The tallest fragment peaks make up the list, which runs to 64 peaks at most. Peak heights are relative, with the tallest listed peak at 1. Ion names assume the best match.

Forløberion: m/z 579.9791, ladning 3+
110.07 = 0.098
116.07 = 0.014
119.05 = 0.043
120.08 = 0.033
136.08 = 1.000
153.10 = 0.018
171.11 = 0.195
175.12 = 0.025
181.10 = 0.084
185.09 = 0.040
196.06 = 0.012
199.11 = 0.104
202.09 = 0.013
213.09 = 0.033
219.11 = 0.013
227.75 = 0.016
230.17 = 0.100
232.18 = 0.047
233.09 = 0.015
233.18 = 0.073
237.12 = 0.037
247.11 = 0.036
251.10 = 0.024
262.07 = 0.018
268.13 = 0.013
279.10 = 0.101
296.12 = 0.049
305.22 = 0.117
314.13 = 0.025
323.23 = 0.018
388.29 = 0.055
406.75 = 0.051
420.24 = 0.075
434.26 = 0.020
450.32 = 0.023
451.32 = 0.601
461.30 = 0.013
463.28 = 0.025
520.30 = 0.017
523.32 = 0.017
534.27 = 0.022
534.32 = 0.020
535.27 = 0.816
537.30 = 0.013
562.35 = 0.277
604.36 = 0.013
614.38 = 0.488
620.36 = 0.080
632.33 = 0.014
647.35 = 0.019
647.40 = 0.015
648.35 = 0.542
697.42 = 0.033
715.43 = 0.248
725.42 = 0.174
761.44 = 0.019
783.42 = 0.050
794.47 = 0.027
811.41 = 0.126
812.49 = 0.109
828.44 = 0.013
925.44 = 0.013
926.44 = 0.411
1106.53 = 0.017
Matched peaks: 451.32 y1 +K(tmtpro), 614.38 y2 +Y, 715.43 y3 +T, 406.75 y4 2+ +P, 420.24 b1 +(tmtpro)-D, 535.27 b2 +D, 648.35 b3 +I, 811.41 b4 +Y, 926.44 b5 +D, 697.42 y3-H2O, 794.47 y4-H2O, 1106.53 b7-H2O, 620.36 a3, 783.42 a4, 171.11 PT-CO internal, 181.10 PT-H2O internal, 185.09 DP-CO internal, 199.11 PT internal, 213.09 DP internal, 251.10 YD-CO internal, 279.10 YD internal, 296.12 DPT-H2O internal, 314.13 DPT internal, 136.08 imm(Y), 305.22 intact tag
ID: (tmtpro)-DDIYDPTYK(tmtpro)
Chance of being right: 0.99
Could also be: n/a
Molecular formula: C67[13C]14H122N12[15N]4O25 | Calculated monoisotopic mass: 1736.9118 Da | Matched intensity: 78% | Backbone bonds with an ion: 8 of 8 | From protein: Stearoyl-CoA desaturase (SCD, O00767) | Residues: 52-60 | Residues whose order the peaks leave open: none

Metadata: Taxon: Homo sapiens. Conditions of this sample: material: cells. Peptides were produced with trypsin as the protease. Fragmentation type: HCD.